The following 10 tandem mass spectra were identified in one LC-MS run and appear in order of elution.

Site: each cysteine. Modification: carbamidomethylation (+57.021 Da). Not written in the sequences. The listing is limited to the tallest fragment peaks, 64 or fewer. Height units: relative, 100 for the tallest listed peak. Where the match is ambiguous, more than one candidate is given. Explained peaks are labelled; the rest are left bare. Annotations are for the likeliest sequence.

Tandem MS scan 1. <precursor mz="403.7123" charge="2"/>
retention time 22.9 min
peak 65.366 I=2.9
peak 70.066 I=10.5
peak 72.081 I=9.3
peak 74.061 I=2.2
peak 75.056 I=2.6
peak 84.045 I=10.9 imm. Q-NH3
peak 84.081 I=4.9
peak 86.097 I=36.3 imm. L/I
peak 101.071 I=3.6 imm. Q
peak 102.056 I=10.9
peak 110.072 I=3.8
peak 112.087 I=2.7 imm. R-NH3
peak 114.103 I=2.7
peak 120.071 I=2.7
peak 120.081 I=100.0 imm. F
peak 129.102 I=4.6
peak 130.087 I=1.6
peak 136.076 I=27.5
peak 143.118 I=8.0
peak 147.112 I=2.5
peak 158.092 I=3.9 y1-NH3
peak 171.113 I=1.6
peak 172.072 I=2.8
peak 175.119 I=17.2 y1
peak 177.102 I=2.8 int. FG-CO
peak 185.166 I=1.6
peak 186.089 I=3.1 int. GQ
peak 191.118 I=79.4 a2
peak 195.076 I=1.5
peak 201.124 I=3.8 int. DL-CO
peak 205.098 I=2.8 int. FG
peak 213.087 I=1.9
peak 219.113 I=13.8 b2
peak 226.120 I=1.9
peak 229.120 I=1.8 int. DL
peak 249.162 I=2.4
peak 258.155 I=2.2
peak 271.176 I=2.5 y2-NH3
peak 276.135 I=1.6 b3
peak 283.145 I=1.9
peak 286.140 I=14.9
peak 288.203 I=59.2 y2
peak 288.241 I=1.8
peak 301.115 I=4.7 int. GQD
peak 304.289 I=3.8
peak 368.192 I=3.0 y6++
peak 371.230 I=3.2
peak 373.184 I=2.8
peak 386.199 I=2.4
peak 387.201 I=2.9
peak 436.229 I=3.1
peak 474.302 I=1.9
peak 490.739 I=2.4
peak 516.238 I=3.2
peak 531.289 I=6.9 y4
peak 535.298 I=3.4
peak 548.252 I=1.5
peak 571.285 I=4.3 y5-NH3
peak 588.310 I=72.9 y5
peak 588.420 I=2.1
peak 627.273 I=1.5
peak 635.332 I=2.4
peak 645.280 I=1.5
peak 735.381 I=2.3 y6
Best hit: AFGQDLR
Assignment confidence: high, 95%
Calculated monoisotopic mass: 805.4083 Da; Precursor error: +2.2 ppm; Matched intensity: 72%

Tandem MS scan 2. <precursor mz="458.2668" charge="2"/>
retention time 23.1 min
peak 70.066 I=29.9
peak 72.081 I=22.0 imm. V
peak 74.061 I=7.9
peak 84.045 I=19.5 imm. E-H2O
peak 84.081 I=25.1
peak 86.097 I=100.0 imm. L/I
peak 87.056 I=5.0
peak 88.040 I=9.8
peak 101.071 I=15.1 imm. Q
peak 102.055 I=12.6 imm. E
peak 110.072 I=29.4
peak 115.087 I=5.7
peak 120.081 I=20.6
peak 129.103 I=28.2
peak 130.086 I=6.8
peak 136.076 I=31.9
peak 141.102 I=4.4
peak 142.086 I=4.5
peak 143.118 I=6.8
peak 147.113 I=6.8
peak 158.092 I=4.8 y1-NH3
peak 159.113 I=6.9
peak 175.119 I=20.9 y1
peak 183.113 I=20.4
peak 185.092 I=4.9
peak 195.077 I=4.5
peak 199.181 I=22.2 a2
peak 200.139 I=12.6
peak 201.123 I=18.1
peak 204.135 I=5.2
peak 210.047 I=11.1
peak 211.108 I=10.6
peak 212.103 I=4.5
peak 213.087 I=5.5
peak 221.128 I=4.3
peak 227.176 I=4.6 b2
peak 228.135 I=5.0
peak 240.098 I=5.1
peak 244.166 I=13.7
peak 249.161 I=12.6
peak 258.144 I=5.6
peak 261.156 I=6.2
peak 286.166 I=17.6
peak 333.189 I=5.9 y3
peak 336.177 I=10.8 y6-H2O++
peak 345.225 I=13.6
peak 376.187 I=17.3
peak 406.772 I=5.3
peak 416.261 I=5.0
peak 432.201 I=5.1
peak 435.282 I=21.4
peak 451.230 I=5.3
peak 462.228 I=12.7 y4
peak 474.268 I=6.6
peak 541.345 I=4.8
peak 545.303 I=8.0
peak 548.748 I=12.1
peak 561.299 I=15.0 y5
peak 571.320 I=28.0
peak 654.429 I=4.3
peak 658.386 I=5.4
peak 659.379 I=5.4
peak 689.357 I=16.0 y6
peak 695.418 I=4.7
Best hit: LLQVEASR
Assignment confidence: very high, 98%
Calculated monoisotopic mass: 914.5185 Da; Precursor error: +0.6 ppm; Matched intensity: 34%

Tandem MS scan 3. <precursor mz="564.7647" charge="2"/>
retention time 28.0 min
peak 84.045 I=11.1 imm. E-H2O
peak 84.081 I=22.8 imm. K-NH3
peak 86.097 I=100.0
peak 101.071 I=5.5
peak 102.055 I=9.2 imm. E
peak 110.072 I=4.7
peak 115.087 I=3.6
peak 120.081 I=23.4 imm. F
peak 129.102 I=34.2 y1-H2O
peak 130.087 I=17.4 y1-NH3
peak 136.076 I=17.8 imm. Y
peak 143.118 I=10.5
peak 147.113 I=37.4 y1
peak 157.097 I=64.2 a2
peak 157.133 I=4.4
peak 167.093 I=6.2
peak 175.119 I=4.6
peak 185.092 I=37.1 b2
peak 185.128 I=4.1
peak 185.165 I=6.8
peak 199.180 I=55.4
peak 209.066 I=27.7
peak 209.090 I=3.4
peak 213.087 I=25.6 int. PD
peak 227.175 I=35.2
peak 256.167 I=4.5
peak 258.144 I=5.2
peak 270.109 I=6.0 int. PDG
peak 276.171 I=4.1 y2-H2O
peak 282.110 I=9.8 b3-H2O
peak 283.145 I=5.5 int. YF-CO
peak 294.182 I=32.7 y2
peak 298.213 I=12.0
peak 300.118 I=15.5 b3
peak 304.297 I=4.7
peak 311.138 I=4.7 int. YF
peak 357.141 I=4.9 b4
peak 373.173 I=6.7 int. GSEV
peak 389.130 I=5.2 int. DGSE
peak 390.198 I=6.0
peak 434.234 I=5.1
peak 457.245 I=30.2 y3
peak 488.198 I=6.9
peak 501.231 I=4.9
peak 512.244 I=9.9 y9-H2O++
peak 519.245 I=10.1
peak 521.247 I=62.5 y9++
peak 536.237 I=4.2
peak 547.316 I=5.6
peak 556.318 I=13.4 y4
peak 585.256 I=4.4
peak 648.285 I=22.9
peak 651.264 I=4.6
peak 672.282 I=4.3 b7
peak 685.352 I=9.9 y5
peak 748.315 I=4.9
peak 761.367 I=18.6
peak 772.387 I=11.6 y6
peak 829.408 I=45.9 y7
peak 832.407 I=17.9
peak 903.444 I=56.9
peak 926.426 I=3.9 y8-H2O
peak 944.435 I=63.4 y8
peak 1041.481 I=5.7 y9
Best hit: SPDGSEVYFK
Assignment confidence: very high, 99%
Calculated monoisotopic mass: 1127.5135 Da; Precursor error: +1.2 ppm; Matched intensity: 58%
Likely interfering peptide: LLAAIEENEK, charge 2, m/z 565.31; its peaks: b2 227.175, b3 298.213, y3 390.198, y4 519.245, y5 648.285, y6 761.367, y7 832.407, y8 903.444

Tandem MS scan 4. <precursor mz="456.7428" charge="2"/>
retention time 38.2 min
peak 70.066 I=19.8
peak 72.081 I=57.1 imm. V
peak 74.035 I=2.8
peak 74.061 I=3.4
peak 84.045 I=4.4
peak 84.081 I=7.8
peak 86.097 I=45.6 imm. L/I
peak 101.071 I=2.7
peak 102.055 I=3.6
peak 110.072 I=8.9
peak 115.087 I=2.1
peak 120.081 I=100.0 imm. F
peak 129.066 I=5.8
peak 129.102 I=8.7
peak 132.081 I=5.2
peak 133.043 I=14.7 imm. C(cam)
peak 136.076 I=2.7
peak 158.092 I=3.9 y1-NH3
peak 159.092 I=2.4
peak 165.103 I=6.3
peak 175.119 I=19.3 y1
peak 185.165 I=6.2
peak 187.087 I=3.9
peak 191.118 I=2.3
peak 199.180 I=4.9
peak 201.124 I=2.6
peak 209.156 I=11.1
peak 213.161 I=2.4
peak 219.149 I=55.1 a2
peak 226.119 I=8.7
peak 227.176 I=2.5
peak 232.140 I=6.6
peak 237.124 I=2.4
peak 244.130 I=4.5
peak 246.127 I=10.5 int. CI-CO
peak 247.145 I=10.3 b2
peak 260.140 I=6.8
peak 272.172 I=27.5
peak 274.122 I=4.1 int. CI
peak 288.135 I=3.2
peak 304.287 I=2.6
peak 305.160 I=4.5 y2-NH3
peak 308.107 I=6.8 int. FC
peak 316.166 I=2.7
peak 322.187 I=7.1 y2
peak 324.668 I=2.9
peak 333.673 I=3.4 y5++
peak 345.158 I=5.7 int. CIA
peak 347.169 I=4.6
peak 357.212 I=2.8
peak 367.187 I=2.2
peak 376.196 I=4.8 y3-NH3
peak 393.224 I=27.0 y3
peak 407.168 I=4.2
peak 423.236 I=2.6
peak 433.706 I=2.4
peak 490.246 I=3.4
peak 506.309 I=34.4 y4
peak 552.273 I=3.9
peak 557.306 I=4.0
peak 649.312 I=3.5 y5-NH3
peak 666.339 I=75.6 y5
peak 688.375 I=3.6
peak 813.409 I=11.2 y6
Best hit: VFCIAFR
Assignment confidence: very high, 99%
Calculated monoisotopic mass: 911.4687 Da; Precursor error: +2.5 ppm; Matched intensity: 69%

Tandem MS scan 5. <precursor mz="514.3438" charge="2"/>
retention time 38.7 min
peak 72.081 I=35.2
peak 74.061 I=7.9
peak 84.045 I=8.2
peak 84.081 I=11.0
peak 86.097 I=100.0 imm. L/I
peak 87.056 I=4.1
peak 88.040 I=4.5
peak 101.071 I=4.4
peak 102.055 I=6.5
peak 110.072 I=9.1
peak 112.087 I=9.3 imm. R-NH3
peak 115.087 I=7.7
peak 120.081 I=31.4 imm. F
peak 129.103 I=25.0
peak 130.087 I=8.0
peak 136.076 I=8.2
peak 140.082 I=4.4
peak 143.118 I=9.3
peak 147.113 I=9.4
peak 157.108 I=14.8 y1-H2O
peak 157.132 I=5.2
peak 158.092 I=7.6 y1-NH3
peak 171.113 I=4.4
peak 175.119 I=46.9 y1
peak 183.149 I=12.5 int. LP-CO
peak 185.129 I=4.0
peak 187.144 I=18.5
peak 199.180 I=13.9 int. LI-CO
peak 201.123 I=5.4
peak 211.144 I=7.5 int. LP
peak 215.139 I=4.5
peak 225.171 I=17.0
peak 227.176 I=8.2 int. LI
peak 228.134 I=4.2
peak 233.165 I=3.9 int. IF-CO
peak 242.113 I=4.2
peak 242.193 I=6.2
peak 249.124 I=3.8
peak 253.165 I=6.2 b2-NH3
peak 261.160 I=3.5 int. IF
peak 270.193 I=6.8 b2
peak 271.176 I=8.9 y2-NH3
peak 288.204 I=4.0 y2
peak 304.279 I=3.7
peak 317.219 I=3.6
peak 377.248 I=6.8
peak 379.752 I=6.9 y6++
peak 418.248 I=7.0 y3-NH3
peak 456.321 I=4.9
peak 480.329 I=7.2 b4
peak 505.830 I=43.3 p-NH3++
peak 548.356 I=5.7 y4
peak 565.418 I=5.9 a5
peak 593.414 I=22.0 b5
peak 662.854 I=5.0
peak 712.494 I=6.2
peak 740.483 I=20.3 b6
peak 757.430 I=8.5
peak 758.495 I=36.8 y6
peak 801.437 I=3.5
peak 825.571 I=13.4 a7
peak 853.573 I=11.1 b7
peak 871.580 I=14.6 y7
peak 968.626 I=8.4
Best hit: RLPLIFLR
Assignment confidence: very high, 99%
Calculated monoisotopic mass: 1026.6702 Da; Precursor error: +2.7 ppm; Matched intensity: 62%

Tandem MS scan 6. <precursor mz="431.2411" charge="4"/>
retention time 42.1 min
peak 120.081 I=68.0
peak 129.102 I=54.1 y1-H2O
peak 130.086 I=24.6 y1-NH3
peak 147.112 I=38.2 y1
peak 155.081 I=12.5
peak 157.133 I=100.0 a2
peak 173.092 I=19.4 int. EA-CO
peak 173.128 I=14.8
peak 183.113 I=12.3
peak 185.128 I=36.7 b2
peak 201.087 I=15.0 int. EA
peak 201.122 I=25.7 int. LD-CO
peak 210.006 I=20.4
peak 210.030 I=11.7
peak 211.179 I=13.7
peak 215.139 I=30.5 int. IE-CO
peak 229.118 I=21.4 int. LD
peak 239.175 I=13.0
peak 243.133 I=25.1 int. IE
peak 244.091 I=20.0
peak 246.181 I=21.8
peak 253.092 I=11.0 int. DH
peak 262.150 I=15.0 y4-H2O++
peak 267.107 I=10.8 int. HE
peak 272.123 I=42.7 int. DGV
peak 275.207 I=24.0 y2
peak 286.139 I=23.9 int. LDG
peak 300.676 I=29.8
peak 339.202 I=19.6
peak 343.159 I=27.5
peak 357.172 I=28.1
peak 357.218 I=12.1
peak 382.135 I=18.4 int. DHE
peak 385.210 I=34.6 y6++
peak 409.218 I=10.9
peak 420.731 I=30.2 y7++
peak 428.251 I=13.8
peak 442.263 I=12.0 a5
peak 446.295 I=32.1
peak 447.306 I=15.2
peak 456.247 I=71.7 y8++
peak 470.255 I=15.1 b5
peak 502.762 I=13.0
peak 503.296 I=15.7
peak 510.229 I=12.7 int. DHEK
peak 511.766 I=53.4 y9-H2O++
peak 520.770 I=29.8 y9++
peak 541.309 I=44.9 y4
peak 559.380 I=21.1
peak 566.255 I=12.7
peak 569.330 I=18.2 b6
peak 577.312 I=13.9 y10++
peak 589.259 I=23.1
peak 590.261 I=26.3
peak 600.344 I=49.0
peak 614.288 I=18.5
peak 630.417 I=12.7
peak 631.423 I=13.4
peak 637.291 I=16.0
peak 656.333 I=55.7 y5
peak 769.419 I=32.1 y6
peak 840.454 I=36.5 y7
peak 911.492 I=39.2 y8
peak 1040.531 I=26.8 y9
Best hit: AILDGVIEAAIDHEKK
Assignment confidence: very high, 99%
Calculated monoisotopic mass: 1720.9359 Da; Precursor error: -0.4 ppm; Matched intensity: 63%

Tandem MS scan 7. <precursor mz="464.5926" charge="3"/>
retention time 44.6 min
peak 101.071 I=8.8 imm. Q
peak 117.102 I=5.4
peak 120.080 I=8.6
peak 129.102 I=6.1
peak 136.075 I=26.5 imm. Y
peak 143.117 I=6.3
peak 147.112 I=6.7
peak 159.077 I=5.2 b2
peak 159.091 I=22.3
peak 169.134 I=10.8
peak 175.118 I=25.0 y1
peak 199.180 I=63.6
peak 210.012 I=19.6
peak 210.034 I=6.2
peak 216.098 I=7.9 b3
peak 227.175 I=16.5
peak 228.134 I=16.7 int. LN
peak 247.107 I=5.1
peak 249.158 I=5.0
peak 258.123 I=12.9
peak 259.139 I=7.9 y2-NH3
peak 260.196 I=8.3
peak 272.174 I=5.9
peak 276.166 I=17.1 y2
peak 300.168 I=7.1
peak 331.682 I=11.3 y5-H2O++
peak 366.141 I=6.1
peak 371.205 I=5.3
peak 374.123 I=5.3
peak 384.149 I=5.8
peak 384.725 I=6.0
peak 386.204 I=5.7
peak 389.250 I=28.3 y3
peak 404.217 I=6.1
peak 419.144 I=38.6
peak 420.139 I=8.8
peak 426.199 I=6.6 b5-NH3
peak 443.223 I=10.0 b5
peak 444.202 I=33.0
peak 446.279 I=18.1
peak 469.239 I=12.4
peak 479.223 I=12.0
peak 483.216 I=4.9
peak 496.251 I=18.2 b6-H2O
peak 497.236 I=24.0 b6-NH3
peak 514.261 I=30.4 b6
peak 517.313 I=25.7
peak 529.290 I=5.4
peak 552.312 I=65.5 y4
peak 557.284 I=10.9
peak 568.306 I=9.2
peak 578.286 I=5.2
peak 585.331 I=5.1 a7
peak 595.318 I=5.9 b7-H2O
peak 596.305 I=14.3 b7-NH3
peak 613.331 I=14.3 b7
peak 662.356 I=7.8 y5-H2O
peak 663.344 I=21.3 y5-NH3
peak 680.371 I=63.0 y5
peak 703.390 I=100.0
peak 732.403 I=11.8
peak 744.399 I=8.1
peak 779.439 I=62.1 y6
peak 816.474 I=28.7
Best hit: TGGLNAVVQYLTR
Assignment confidence: very high, 99%
Calculated monoisotopic mass: 1390.7569 Da; Precursor error: -0.6 ppm; Matched intensity: 46%

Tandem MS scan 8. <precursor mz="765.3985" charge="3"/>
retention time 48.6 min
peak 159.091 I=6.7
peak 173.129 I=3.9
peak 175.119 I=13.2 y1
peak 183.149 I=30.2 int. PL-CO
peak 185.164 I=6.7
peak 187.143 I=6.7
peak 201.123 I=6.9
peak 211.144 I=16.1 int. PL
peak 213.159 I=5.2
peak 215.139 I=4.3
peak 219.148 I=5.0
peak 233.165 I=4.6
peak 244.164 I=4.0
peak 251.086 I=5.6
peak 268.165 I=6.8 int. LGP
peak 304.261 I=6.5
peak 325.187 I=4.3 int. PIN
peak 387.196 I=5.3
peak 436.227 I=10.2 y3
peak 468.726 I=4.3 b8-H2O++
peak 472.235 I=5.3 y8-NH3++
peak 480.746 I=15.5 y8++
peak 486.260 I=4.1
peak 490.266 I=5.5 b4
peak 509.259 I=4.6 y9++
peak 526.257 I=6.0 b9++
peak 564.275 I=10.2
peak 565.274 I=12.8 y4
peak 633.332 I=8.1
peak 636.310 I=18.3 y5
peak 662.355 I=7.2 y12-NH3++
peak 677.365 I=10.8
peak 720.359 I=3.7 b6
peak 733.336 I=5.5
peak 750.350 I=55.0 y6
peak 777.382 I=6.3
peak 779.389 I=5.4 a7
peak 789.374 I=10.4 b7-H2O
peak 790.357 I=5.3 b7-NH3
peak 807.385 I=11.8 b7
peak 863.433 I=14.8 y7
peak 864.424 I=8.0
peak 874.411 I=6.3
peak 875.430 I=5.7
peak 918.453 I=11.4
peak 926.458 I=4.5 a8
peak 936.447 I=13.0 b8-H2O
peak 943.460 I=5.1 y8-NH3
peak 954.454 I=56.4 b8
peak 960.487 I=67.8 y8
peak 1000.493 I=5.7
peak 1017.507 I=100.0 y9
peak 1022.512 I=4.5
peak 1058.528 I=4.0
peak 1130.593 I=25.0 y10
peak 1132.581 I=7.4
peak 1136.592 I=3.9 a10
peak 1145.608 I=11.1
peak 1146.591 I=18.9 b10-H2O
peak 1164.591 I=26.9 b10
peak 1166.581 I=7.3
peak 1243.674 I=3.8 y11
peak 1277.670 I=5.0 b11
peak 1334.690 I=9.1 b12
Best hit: KFVDTESFPLLGPINAENFR
Assignment confidence: very high, 99%
Calculated monoisotopic mass: 2293.1743 Da; Precursor error: -0.3 ppm; Matched intensity: 76%

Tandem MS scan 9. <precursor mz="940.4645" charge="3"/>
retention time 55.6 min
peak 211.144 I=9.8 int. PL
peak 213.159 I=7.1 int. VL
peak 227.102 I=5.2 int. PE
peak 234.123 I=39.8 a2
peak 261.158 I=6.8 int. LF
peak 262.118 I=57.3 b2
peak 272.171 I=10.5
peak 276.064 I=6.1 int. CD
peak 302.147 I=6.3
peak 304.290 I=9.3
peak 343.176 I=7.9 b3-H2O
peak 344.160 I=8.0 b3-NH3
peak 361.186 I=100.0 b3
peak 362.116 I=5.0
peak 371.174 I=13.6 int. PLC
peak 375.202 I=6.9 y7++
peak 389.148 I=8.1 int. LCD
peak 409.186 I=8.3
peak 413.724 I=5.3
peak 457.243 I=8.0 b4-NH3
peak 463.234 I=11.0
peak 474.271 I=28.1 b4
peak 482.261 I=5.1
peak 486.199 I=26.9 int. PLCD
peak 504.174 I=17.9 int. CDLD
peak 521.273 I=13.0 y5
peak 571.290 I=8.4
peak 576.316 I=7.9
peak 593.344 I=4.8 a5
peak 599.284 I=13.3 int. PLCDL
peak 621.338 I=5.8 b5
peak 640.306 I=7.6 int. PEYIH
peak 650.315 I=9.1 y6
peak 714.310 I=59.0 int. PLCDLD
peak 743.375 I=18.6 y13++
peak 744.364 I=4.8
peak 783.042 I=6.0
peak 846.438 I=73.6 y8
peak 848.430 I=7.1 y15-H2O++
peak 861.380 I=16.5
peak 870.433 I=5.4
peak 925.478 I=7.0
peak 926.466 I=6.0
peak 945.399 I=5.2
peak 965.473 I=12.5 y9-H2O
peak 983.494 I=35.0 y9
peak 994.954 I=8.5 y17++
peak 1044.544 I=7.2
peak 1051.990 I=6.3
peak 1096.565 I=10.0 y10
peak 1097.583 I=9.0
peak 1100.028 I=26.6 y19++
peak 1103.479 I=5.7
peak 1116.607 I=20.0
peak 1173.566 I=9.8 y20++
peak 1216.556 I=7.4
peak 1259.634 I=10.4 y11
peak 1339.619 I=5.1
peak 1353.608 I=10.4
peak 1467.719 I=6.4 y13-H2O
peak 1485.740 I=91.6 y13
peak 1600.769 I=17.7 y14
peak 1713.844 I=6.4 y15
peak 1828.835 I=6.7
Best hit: NFVLFPLCDLDPEYIHPVEGMSVK
Assignment confidence: very high, 99%
Calculated monoisotopic mass: 2818.3710 Da; Precursor error: +0.2 ppm; Matched intensity: 80%

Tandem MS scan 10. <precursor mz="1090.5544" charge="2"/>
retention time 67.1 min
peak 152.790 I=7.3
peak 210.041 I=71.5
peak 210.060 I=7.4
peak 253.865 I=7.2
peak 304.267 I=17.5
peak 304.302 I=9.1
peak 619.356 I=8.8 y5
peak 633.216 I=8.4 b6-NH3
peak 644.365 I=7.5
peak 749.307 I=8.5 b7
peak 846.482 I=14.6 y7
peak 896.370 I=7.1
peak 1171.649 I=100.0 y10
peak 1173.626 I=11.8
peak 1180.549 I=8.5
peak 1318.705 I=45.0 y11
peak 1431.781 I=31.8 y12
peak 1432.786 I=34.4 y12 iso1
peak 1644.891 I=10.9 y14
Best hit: DGTDFNVLFPLDINPFTVR
Assignment confidence: high, 90%
Calculated monoisotopic mass: 2179.0950 Da; Precursor error: -0.3 ppm; Matched intensity: 63%

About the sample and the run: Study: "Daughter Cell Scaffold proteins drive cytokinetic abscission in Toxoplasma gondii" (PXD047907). Sample origin: Toxoplasma gondii GT1. The study characterises Daughter Cell Scaffold proteins (DCS1, DCS2, PP2A-B2/DCS3) needed for cytokinetic abscission in Toxoplasma gondii tachyzoites. HA-tagged auxin-degradable strains and the parental Tir1 strain were used in anti-HA co-immunoprecipitations, with input and bound fractions analysed by mass spectrometry to find interacting partners. Tachyzoite lysates immunoprecipitated with anti-HA (Protein A beads); inputs urea/trypsin digested, IPs digested with iST kit (Trypsin/LysC); nanoLC C18 90 min gradient on Q Exactive HF, DDA top20 HCD. Protease used: trypsin.